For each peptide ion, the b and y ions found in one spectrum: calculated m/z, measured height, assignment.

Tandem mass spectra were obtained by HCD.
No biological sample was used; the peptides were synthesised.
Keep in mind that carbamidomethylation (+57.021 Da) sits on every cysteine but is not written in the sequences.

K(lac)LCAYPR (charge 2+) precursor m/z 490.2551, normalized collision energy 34
175.119[768] <y1>
272.172[817] <y2>
314.207[411] <b2>
435.235[543] <y3>
474.238[37] <b3>
506.272[1000] <y4>

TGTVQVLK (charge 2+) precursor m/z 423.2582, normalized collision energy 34
147.113[1000] <y1>
159.076[690] <b2>
244.166[49] <y4 2+>
260.124[165] <b3>
260.197[598] <y2>
293.700[30] <y5 2+>
359.193[35] <b4>
359.265[400] <y3>
487.251[41] <b5>
487.324[416] <y4>
586.392[458] <y5>
687.440[410] <y6>
744.461[478] <y7>

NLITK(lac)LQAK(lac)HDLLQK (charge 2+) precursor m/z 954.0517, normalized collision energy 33
147.113[335] <y1>
228.134[1000] <b2>
275.171[180] <y2>
341.218[569] <b3>
442.266[133] <b4>
616.366[124] <y5>
642.382[161] <b5>
753.425[348] <y6>
783.946[222] <y12 2+>
953.541[215] <y7>
1024.579[357] <y8>
1152.637[331] <y9>
1265.721[413] <y10>
1465.837[175] <y11>
1566.885[427] <y12>

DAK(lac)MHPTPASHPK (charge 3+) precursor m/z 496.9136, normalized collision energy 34
147.113[176] <y1>
187.071[272] <b2>
244.166[874] <y2>
318.677[201] <y6 2+>
381.224[54] <y3>
387.187[396] <b3>
468.257[156] <y4>
486.257[122] <y9 2+>
518.228[73] <b4>
539.294[126] <y5>
551.777[87] <y10 2+>
636.346[1000] <y6>
651.835[386] <y11 2+>
655.287[151] <b5>
687.353[93] <y12 2+>
737.394[211] <y7>
834.447[942] <y8>